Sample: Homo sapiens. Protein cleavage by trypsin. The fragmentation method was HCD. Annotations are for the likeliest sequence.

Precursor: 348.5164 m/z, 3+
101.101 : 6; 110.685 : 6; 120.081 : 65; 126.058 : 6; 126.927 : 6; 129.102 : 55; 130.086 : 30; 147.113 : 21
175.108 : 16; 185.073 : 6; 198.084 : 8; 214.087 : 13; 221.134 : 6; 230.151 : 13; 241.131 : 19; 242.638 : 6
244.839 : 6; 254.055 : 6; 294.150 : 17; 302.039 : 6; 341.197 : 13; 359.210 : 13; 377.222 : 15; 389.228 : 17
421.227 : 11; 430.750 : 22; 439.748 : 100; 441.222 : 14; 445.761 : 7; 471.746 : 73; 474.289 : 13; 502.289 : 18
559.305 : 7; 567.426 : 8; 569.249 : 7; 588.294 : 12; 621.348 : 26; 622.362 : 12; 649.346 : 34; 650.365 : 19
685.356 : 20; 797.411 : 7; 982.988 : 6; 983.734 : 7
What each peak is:
147.113,y1+
294.150,y2+
441.222,y3+
588.294,y4+
685.356,y5+
421.227,y6++
471.746,y7++
359.210,b3+
129.102,y1-H2O+
130.086,y1-NH3+
230.151,y2-CH4SO+
377.222,y3-CH4SO+
621.348,y5-CH4SO+
389.228,y6-CH4SO++
341.197,b3-H2O+
175.108,a2+
120.081,immonium F
Ranked matches:
#1 TTRPFFM[+15.9949]K (prob. 99%)
Modified residues: oxidation on M7 | Mass error: +0.4 ppm | Explained intensity: 54% | Bond coverage: 7 of 7 | Protein's organism: Homo sapiens